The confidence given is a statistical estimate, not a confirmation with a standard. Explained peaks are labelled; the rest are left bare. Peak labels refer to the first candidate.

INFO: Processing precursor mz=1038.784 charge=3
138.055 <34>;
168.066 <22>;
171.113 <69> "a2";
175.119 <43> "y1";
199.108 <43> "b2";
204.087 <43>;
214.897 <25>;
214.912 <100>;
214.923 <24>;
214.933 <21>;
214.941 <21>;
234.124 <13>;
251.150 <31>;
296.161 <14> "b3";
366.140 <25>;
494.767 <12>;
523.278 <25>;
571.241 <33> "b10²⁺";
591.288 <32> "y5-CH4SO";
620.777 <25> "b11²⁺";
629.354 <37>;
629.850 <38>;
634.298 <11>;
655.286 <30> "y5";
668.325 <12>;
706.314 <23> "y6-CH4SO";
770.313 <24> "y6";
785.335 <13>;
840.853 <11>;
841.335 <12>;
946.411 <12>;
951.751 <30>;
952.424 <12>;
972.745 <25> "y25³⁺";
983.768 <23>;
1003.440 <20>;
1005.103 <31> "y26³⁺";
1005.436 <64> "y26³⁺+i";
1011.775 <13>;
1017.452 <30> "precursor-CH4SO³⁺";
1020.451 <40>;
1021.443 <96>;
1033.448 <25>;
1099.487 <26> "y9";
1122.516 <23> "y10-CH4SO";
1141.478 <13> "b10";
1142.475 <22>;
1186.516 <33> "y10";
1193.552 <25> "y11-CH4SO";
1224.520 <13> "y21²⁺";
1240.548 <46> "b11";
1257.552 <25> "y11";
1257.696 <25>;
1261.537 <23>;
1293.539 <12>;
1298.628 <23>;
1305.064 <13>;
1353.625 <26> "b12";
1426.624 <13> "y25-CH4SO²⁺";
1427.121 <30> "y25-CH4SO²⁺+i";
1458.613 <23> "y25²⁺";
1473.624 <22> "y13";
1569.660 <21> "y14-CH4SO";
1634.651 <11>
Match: TPPFSHC(+57.02)DQAVLQC(+57.02)SEASSNKDM(+15.99)FADR - 99%
Formula: C128H196N38O47S3 | Monoisotopic mass: 3113.3277 Da | Explained intensity: 47% | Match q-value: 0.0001 | From protein: A-kinase anchor protein 11 (AKAP11, Q9UKA4) | Residues: 915-941 | Species: Homo sapiens | Residues whose order the peaks leave open: F4-H6, C7-A10, Q13-C14, S15-E16, S19-K21, M23-D26

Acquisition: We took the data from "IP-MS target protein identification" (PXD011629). Monoclonal antibodies were used to immunoprecipitate their target proteins from cell culture extracts, maize or zebrafish tissue lysates. The specific bands, identified by comparison with a negative antibody control on SDS-PAGE and Western blot, were excised and analysed by LC-MS/MS to identify the antigen. Conditions of this sample: material: SDS-PAGE gel band of immunoprecipitate; treatment: immunoprecipitation with monoclonal antibody; extract: antibody pull-down, in-gel digest. Protein digestion was performed with trypsin. The experiment used HCD for fragmentation.